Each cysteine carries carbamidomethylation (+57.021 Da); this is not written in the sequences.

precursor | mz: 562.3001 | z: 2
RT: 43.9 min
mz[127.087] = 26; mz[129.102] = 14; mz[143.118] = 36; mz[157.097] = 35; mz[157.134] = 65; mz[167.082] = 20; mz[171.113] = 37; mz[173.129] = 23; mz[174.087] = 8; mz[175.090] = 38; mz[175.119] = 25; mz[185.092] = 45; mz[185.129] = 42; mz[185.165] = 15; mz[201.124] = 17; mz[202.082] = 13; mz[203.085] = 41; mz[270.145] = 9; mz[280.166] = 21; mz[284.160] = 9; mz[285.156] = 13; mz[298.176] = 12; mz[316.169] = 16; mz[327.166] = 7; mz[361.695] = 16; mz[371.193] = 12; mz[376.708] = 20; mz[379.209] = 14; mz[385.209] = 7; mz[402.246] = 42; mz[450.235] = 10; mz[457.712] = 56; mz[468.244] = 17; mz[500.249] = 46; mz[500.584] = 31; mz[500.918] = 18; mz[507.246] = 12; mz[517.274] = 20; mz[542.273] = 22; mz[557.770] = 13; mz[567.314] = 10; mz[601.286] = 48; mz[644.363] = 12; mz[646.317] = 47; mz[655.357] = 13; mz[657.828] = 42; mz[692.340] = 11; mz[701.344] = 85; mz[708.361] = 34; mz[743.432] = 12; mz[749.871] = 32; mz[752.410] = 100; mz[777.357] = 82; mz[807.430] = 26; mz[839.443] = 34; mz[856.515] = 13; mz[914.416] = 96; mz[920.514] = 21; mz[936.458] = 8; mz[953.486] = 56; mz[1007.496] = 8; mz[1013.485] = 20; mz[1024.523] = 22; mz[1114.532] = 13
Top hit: VANSPLYGFR
ID confidence: 99%
Error: +3.1 ppm | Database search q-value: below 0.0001 | Observed mass: 1122.586 Da | Order not shown by the fragments: G8-F9
Fragment ions:
175.12  y1 +R
379.21  y3 +GF
542.27  y4 +Y
655.36  y5 +L
752.41  y6 +P
376.71  y6^2
839.44  y7 +S
953.49  y8 +N
1024.52  y9 +A
171.11  b2 +VA
285.16  b3 +N
936.46  y8-NH3
468.24  y8-H2O^2
1007.50  y9-NH3
143.12  a2
280.17  internal-SPL-H2O
298.18  internal-SPL
Probable co-eluting peptide: IAPSLSTVHMEDINR [z=3] - b2 185.13, y3 402.25, y4 517.27, y5 646.32, y6 777.36, y7 914.42, y8 1013.49, y9 1114.53

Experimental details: Organisms in this study: Sulfurospirillum multivorans and Sulfurospirillum cavolei NBRC 109482. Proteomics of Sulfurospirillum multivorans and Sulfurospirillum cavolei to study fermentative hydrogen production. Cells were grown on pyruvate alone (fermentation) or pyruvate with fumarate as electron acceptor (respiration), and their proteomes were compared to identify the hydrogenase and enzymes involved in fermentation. Sample details: material: cells; extract: crude extract, short SDS gel cleanup. Digestion protease: trypsin. The fragmentation method was HCD, and the measurements were made on Orbitrap Fusion.